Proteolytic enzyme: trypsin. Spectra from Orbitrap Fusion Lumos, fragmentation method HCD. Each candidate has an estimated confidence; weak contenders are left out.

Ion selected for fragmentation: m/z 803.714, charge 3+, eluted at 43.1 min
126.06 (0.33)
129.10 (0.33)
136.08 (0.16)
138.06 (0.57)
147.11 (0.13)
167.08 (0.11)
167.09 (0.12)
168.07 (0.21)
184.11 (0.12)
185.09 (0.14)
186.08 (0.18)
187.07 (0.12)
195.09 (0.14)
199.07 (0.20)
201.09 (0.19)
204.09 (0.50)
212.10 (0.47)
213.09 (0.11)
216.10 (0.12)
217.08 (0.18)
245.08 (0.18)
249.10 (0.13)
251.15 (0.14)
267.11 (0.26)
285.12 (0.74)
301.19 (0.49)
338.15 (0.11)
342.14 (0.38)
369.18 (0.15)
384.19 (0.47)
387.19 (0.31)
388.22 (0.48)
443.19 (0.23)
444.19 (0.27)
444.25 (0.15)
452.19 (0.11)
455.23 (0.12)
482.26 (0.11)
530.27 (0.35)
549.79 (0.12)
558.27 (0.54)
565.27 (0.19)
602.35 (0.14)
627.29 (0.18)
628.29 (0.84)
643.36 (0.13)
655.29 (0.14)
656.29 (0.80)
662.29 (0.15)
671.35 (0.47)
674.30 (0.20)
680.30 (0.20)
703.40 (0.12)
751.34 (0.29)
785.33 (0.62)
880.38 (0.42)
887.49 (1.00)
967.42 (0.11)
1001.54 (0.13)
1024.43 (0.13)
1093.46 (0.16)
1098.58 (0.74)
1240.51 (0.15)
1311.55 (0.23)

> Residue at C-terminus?
K, lysine.

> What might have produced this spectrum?
EHANIDAQ(+0.98)SGSQ(+0.98)APNPSTTISPGK
Probability correct: 0.99

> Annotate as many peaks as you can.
{"y1-H2O": 129.10, "y1": 147.11, "b2-H2O": 249.10, "b2": 267.11, "y3": 301.19, "b3": 338.15, "int PSTT": 387.19, "y4": 388.22, "y9++": 444.25, "b4": 452.19, "y11++": 549.79, "b5": 565.27, "y6": 602.35, "b6-H2O": 662.29, "b6": 680.30, "y7": 703.40, "b7": 751.34, "b8": 880.38, "y9": 887.49, "b9": 967.42, "y10": 1001.54, "b10": 1024.43, "b11-H2O": 1093.46, "y11": 1098.58, "b12": 1240.51, "b13": 1311.55}